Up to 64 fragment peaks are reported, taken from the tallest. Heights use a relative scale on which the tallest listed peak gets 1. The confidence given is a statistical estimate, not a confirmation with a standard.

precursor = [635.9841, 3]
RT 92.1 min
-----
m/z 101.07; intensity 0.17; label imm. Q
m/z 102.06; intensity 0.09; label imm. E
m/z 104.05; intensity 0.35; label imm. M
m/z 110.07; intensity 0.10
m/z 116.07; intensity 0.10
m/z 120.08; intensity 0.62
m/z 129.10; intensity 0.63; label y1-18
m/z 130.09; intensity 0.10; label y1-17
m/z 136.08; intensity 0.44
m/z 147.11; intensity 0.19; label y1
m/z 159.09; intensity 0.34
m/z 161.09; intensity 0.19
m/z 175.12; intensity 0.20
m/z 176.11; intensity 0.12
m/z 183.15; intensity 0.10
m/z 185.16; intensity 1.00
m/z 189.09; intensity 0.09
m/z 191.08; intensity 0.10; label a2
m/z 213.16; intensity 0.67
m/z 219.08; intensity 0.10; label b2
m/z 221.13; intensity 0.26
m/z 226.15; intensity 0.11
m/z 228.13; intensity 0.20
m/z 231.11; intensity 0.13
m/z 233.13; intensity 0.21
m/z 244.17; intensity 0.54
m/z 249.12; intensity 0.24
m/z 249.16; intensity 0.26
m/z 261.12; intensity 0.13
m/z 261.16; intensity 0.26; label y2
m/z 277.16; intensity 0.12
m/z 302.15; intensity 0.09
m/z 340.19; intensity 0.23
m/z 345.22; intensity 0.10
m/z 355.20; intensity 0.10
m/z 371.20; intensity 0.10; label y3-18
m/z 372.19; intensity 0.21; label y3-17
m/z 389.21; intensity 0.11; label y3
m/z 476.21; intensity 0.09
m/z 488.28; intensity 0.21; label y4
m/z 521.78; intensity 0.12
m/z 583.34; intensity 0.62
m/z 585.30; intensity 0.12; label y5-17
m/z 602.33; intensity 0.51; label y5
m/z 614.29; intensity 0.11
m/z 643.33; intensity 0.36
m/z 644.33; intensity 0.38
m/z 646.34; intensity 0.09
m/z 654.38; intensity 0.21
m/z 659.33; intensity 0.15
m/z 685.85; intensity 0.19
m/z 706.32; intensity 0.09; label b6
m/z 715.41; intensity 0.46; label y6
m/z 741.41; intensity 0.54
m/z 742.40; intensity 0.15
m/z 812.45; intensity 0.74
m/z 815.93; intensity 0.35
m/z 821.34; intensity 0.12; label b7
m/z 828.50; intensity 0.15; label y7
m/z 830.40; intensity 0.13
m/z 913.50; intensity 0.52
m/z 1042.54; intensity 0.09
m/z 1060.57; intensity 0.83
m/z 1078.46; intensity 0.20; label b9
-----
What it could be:
* MSMKEVDEQLLNVQNK: tentative
* MSMKEVDEQILNVQNK: tentative
The sequence fits with Ile and with Leu.
Measured neutral mass: 1904.930 Da

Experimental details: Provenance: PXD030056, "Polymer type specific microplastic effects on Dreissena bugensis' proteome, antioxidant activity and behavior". Origin (species): Dreissena rostriformis bugensis. Digestion of the proteins employed trypsin. Acquisition instrument: Q Exactive HF-X.